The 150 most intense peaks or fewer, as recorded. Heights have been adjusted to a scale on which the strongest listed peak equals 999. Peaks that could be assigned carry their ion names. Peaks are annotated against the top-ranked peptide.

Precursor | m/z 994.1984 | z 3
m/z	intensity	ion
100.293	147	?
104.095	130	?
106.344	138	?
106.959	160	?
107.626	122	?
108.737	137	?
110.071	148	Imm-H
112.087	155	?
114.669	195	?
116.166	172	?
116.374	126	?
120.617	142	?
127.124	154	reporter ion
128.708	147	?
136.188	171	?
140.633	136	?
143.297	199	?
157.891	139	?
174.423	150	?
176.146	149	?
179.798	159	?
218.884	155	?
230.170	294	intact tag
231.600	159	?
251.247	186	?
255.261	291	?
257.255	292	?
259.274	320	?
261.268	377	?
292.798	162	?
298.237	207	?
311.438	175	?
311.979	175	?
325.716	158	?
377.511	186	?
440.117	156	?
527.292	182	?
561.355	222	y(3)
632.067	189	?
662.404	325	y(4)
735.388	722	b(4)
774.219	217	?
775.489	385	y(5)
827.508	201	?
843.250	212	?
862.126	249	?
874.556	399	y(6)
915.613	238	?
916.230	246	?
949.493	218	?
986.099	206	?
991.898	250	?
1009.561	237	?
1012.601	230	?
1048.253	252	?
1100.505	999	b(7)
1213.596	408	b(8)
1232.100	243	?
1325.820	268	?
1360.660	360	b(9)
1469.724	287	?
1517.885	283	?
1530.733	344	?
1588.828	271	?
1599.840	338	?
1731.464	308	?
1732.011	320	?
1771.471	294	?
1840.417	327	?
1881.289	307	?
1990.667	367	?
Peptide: [TMT6plex]-NIYDYSDLFAVDPVAGHVLTNAK[TMT6plex] (90%)
PTMs: a TMT 6/10/11-plex tag on the N-terminus and a TMT 6/10/11-plex tag on K23; Error: -0.5 ppm; Matched intensity: 25%; Backbone bonds with an ion: 8 of 22; Protein match: cellulase (MGAL_10B058072, A0A8B6CAT4); Protein positions: 874-896; Organism: Mytilus galloprovincialis; Residues the ladder does not order: N1-D4, Y5-D7, A10-H17, N21-K23

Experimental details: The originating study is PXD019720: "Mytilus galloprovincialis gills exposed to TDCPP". The sample was prepared from Mytilus galloprovincialis. The sample: run type: fraction series; material: gills; mixed conditions: control, solvent control (acetone) and TDCPP 10 µg/L at 7 and 28 days; extract: high pH reversed-phase peptide fraction; fraction: fraction 6. The protease used was trypsin. The measurements were made on LTQ Orbitrap Elite.